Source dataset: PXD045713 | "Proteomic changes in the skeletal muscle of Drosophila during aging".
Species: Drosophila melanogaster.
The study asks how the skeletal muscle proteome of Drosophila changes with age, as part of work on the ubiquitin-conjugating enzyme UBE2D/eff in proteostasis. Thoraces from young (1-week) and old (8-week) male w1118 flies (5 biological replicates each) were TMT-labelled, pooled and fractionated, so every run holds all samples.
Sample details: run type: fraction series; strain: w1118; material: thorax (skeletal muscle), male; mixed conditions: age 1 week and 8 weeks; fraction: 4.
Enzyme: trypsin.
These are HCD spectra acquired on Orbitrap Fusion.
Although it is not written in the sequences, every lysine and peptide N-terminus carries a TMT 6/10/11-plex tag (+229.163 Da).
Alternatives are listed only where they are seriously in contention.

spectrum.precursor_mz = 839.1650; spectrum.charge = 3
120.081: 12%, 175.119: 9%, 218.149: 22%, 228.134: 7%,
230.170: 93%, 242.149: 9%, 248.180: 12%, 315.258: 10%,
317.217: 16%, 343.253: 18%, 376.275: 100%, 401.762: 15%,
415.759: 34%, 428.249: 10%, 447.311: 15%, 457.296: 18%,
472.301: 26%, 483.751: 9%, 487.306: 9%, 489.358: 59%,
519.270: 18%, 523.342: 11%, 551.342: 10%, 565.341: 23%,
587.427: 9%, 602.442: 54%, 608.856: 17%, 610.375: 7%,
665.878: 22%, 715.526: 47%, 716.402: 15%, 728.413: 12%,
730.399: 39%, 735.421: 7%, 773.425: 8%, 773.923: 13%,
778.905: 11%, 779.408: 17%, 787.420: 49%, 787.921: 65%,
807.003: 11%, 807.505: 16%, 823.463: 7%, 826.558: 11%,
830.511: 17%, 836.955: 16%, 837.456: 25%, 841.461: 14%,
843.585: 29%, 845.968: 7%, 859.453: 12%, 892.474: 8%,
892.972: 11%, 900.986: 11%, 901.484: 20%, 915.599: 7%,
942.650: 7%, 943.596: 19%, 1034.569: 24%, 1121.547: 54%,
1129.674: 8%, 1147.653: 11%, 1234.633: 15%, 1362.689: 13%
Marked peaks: 376.275 -> y1, 489.358 -> y2, 602.442 -> y3, 715.526 -> y4, 843.585 -> y5, 942.650 -> y6, 587.427 -> b1, 830.511 -> b3, 415.759 -> b3 2+, 943.596 -> b4, 472.301 -> b4 2+, 1129.674 -> b5, 565.341 -> b5 2+, 608.856 -> b6 2+, 665.878 -> b7 2+, 730.399 -> b8 2+, 787.420 -> b9 2+, 836.955 -> b10 2+, 900.986 -> b11 2+, 826.558 -> y5-NH3, 778.905 -> b9-NH3 2+, 892.474 -> b11-NH3 2+, 915.599 -> a4, 228.134 -> int VQ, 242.149 -> int QL, 230.170 -> tag ion, 779.408 -> b9-NH3 2+ isotope, 787.921 -> b9 2+ isotope, 837.456 -> b10 2+ isotope, 892.972 -> b11-NH3 2+ isotope, 901.484 -> b11 2+ isotope
Suggested sequence: KNELWSNENVQLLIK 99%
Molecular formula: C106[13C]12H194N25[15N]3O31
Calculated mass: 2514.4778 Da
Precursor mass error: -1.9 ppm
Explained intensity: 65%
Bond coverage: 13 of 14
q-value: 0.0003
Protein match: LD23875p (Dmel\CG10565, Q9VP77)
Location: 431-445
Organism: Drosophila melanogaster
Order not shown by the fragments: N2-E3